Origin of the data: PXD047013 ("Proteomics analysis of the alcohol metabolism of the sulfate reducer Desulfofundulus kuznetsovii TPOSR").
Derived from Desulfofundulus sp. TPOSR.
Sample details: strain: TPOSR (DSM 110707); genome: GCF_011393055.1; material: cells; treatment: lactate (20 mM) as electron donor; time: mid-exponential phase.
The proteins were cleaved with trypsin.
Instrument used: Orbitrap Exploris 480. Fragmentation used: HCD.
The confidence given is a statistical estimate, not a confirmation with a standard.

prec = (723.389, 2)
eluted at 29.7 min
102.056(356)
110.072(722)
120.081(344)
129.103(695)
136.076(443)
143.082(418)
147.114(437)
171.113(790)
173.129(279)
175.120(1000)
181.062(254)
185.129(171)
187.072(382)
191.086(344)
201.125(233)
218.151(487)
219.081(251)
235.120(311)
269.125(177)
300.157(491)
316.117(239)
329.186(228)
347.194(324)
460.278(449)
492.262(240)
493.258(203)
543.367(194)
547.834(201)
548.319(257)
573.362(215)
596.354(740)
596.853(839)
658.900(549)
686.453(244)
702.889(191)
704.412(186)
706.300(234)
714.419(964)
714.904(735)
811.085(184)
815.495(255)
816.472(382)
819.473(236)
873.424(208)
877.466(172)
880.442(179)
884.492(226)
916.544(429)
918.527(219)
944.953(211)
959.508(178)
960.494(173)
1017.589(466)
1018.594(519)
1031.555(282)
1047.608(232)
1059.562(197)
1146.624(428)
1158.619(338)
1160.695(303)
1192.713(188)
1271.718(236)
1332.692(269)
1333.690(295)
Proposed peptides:
- LGEETTELIIEAK (confidence 0.90)
Mods: none | Intensity explained: 36% | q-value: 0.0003 | Order not shown by the fragments: none
Fragment ions:
mz,ion
102.056,E immonium
129.103,y1-H2O
147.114,y1
171.113,b2
201.125,y2-NH3
218.151,y2
300.157,b3
316.117,GEE internal
329.186,y3-H2O
347.194,y3
460.278,y4
573.362,y5
686.453,y6
815.495,y7
873.424,b8
916.544,y8
1017.589,y9
1018.594,y9 13C
1146.624,y10
1332.692,y12
1333.690,y12 13C